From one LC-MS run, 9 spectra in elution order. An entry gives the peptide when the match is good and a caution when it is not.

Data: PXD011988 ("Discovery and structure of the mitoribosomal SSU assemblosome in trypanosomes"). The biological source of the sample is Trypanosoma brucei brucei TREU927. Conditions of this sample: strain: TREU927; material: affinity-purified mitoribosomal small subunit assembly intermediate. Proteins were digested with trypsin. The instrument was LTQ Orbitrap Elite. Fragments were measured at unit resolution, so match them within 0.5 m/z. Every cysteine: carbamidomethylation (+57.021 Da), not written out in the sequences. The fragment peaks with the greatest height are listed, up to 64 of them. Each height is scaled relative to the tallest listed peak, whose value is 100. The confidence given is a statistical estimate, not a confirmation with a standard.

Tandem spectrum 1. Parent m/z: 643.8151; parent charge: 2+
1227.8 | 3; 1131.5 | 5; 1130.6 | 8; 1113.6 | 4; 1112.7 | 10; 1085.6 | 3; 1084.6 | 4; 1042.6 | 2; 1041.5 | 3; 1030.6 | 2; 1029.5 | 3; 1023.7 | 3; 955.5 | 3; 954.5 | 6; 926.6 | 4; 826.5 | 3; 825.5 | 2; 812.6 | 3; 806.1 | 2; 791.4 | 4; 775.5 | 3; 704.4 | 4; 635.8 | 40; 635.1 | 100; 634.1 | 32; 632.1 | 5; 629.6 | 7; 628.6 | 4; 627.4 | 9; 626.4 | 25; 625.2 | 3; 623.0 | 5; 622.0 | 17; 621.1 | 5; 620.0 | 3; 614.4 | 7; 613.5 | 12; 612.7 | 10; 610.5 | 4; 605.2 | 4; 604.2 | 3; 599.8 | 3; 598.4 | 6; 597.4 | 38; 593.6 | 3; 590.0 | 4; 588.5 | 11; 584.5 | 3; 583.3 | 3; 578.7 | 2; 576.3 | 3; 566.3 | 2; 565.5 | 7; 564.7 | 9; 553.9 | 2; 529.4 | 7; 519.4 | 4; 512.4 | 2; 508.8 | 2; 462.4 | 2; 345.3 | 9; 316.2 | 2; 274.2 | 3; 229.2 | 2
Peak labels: no assignments
ID: none found

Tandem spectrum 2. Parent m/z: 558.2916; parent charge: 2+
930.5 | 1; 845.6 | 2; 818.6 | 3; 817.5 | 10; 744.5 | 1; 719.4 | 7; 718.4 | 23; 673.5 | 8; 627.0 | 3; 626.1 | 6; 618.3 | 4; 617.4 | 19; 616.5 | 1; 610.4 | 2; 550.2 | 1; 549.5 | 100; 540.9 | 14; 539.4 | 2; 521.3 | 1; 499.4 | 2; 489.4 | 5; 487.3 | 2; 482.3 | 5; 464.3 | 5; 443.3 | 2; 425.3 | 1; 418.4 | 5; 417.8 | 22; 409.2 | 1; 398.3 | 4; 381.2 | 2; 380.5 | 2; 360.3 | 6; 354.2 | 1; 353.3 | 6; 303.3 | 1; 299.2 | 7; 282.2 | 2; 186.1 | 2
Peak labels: b2 186.1 | b3-NH3 282.2 | b3 299.2 | y2 303.3 | y3 360.3 | b4-NH3 381.2 | b4 398.3 | b5-NH3 482.3 | y4 489.4 | b5 499.4 | p-H2O(2+) 549.5 | b7-NH3 610.4 | y6 617.4 | y6 isotope 618.3 | y7 718.4 | y7 isotope 719.4 | y8 817.5 | y8 isotope 818.6
ID: QGLVTGAEGQR
Confidence: secure, 99%
Source protein: SAM-dependent MTase RsmB/NOP-type domain-containing protein (Tb11.01.8230, Q381D3)
Position in protein: 158-168

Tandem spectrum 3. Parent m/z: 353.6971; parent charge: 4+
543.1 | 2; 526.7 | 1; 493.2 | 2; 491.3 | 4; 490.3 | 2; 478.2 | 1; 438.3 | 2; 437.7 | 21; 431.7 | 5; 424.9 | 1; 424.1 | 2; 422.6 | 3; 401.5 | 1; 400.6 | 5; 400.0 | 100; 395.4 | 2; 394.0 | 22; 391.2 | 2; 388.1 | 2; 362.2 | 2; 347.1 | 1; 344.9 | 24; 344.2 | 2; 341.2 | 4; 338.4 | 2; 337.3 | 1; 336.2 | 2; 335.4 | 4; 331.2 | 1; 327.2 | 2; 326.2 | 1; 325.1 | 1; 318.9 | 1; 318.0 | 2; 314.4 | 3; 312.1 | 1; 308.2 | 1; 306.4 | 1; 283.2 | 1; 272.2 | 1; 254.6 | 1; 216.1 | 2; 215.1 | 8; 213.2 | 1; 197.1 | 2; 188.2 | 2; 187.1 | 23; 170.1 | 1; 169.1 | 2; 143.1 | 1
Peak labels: a2 187.1 | b2-H2O 197.1 | b2 215.1 | y3 391.2 | y10-H2O(3+) 394.0 | y7(2+) or y10(3+) 400.0 | y11(3+) 437.7
ID: TILERPHSSPFK
Confidence: secure, 99%
Source protein: AAA+ ATPase domain-containing protein (Tb06.2N9.620, Q584X8)
Position in protein: 337-348

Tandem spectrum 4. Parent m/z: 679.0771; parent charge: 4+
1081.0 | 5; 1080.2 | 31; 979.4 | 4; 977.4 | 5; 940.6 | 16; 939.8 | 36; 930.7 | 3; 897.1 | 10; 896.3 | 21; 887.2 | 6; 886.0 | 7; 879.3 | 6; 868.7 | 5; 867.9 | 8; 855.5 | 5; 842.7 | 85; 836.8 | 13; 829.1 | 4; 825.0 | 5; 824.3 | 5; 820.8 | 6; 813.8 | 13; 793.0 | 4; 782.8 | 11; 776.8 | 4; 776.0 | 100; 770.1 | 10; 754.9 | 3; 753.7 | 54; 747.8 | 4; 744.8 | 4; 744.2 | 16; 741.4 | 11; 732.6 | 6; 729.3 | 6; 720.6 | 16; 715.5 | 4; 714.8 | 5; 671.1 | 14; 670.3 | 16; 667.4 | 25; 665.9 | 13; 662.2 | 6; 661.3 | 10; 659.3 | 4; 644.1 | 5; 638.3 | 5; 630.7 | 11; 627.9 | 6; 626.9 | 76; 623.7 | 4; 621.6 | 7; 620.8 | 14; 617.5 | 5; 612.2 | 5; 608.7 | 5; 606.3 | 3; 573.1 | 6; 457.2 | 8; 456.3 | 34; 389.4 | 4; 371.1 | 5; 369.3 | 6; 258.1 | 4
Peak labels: b3-H2O 258.1 | y3 369.3 | b4-H2O 371.1 | b4 389.4 | y4 456.3 | y4 isotope 457.2 | y6 670.3 | b13(2+) 715.5 | b20(3+) 720.6 | b14(2+) 744.2 | b21(3+) 753.7 | y21(3+) 776.0 | y22(3+) 813.8 | y23(3+) 842.7 | y8 855.5 | b20(2+) 1080.2
ID: STSLPSSNPHFHHGCIVANDVSPPR
Confidence: secure, 99%
Source protein: SAM-dependent MTase RsmB/NOP-type domain-containing protein (Tb05.3C6.540, Q582C3)
Position in protein: 337-361

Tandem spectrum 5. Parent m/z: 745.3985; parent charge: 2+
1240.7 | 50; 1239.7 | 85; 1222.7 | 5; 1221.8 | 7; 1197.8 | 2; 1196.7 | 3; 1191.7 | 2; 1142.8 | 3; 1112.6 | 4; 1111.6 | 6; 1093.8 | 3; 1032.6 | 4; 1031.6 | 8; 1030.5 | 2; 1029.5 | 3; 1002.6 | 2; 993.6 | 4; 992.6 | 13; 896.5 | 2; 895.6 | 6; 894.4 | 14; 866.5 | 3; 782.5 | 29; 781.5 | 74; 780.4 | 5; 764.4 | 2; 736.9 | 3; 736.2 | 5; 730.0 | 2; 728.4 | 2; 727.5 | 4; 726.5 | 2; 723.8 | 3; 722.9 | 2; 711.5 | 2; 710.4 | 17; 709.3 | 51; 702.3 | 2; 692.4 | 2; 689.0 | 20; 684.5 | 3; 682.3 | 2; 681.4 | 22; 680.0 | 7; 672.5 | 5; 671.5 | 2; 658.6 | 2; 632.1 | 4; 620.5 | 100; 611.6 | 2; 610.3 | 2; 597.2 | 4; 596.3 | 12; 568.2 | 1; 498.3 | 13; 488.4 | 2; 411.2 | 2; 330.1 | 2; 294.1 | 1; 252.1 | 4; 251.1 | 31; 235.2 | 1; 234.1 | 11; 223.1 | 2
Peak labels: a2 223.1 | b2-NH3 234.1 | b2 251.1 | y2 294.1 | y4 498.3 | y5-NH3 596.3 | y5-NH3 isotope 597.2 | y10(2+) 620.5 | y11(2+) 689.0 | y6-H2O 692.4 | y6 710.4 | y6 isotope 711.5 | b6 780.4 | y7 866.5 | b8 992.6 | b8 isotope 993.6 | y8 1029.5 | y8 isotope 1030.5 | b9-H2O 1031.6 | b10 1196.7 | b10 isotope 1197.8 | y10-H2O 1221.8 | y10-H2O isotope 1222.7 | y10 1239.7 | y10 isotope 1240.7
ID: IHPLYRPDGFFK
Confidence: secure, 99%
Source protein: Uncharacterized protein (Tb11.01.7140, Q381N5)
Position in protein: 266-277

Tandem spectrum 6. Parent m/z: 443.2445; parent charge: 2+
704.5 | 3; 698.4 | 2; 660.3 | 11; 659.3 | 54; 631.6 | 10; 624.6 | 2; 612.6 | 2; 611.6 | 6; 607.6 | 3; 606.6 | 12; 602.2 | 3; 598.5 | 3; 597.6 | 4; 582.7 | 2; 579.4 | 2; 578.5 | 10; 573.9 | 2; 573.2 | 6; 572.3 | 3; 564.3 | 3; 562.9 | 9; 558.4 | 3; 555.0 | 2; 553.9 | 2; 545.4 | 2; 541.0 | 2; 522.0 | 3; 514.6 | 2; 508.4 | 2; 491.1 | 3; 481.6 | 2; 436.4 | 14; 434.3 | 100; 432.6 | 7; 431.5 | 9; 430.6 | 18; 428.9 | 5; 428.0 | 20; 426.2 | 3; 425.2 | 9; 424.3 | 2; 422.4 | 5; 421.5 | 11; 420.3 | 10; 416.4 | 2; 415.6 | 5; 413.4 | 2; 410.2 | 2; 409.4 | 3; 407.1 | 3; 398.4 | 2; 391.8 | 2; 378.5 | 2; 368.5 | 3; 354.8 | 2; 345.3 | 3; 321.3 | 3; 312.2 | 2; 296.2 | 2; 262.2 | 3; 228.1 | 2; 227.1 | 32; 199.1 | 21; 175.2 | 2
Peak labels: y1 175.2 | a2 199.1 | b2 227.1 | y2 262.2 | b3-H2O 296.2 | y3 425.2 | y3 isotope 426.2 | p-H2O(2+) 434.3 | y4 572.3 | y5 659.3 | y5 isotope 660.3
ID: LLSFYSR
Confidence: secure, 99%
Source protein: Tetrapyrrole methylase domain-containing protein (Tb09.211.3170, Q38DI8)
Position in protein: 305-311

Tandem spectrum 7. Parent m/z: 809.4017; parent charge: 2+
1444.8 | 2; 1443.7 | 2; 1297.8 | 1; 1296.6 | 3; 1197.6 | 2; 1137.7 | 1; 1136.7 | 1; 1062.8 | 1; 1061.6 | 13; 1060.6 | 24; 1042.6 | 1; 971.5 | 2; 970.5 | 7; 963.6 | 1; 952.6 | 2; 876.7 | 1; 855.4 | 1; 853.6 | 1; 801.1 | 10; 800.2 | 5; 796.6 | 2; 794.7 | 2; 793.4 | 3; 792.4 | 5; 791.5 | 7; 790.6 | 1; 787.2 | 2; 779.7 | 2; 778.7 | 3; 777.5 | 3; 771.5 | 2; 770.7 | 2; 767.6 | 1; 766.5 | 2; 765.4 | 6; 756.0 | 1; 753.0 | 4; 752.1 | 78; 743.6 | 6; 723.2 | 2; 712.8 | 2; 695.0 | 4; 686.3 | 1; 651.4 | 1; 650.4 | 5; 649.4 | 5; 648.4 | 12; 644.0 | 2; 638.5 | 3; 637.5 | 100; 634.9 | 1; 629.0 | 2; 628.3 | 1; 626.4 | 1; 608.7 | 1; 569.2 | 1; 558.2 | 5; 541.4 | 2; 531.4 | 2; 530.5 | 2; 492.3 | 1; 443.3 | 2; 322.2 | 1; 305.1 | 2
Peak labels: y2-NH3 305.1 | y2 322.2 | b5-NH3 541.4 | b5 558.2 | y12(2+) 637.5 | y6 648.4 | y6 isotope 649.4 | y13(2+) 695.0 | y14(2+) 752.1 | y7 777.5 | b9 970.5 | b9 isotope 971.5 | y10 1060.6 | y10 isotope 1061.6 | b12 1197.6 | b13 1296.6 | b13 isotope 1297.8 | b14 1443.7 | b14 isotope 1444.8
ID: DNDGRPSVEGVAVFR
Confidence: secure, 99%
Source protein: Uncharacterized protein (Tb05.28F8.800, Q57W22)
Position in protein: 293-307

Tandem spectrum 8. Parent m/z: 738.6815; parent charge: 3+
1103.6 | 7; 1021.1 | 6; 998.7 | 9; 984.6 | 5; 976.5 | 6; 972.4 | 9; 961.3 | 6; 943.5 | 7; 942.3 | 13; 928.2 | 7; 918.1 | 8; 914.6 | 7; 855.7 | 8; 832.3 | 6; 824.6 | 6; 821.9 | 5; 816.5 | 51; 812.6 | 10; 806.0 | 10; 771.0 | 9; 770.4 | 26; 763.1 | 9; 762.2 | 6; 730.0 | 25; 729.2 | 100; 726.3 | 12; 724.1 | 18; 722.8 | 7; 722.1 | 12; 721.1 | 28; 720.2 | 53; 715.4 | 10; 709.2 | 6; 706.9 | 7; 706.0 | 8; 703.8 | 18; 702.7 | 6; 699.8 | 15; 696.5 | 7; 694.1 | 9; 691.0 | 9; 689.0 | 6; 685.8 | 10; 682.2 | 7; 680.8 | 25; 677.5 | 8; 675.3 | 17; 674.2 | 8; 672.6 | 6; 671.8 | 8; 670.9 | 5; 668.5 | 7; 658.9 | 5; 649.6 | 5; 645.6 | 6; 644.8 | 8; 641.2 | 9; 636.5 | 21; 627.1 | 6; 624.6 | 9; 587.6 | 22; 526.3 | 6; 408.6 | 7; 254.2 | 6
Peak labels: b13-H2O(2+) 641.2 | y14(2+) 671.8 | b6 675.3 | b14-H2O(2+) 691.0 | b14(2+) 699.8 | y16(2+) 770.4 | y17(2+) 806.0 | y8 816.5 | y19(2+) 928.2 | y10 972.4
ID: VEMDEAPTPNTGGVPSDTAAVR
Confidence: probable, 90%
Source protein: Uncharacterized protein (Tb06.4M18.770, Q584S1)
Position in protein: 187-208

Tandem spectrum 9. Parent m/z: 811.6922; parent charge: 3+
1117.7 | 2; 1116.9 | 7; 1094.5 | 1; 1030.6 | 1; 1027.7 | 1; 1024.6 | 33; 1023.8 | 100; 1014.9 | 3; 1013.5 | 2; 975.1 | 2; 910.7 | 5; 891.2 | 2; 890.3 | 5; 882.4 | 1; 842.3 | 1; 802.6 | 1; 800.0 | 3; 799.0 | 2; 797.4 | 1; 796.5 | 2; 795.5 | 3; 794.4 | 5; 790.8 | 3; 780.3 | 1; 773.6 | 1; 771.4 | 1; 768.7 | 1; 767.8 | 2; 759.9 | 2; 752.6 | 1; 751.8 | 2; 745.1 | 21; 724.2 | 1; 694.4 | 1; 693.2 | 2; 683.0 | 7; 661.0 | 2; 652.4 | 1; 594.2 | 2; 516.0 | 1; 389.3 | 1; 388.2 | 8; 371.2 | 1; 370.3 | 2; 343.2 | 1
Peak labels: b3 388.2 | b3 isotope 389.3 | y20(3+) 745.1 | y18(2+) 975.1 | y19(2+) 1023.8 | y20(2+) 1116.9
ID: NSWPEWMDNGADGTGYGIGLHR
Confidence: probable, 90%
Source protein: Uncharacterized protein (Tb11.01.1600, Q383U6)
Position in protein: 48-69